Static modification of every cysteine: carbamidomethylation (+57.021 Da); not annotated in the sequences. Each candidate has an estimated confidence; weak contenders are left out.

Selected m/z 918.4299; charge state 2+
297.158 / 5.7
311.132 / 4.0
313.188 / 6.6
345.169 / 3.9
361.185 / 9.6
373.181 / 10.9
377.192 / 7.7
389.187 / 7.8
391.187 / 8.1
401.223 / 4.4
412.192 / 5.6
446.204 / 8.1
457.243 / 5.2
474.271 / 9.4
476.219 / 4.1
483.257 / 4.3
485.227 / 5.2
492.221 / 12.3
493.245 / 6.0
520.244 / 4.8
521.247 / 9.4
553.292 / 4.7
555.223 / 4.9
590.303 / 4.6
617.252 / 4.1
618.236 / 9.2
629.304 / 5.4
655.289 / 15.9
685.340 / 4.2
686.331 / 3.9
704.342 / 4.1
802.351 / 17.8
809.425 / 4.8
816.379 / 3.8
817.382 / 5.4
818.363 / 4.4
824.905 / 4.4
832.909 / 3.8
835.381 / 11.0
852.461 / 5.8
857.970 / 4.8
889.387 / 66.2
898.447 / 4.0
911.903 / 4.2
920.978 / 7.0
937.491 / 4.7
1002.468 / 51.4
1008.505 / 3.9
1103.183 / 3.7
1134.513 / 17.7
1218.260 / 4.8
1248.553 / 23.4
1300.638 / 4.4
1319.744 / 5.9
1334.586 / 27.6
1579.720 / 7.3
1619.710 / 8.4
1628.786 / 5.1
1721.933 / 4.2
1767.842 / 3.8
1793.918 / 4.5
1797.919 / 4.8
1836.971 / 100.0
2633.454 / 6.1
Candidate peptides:
1. TVGMLSNMISFYDMAR	high, 99%
Chemical formula: C79H126N20O24S3 | Monoisotopic mass: 1834.8416 Da | Backbone bonds with an ion: 9 of 15 | Protein: V-type proton ATPase catalytic subunit A (Atp6v1a, P50516) | Protein positions: 537-552 | Measured neutral mass: 1834.845 Da
Identified fragments:
mz,ion
377.19,y3+
389.19,b4+
401.22,VGML internal
446.20,MLSN internal
492.22,y4+
655.29,y5+
685.34,b7-H2O+
802.35,y6+
816.38,b8-H2O+
818.36,y14++
889.39,y7+
1002.47,y8+
1334.59,y11+

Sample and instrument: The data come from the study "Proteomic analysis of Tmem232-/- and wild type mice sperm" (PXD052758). The sample was sourced from Mus musculus. Conditions of this sample: material: sperm from caudal epididymis; time: 8 weeks old; multiplexed genotypes: Tmem232 knockout and wild type. Protease used: trypsin. The instrument was timsTOF Pro. Fragments with a clear isotope pattern were recalculated as singly charged ions.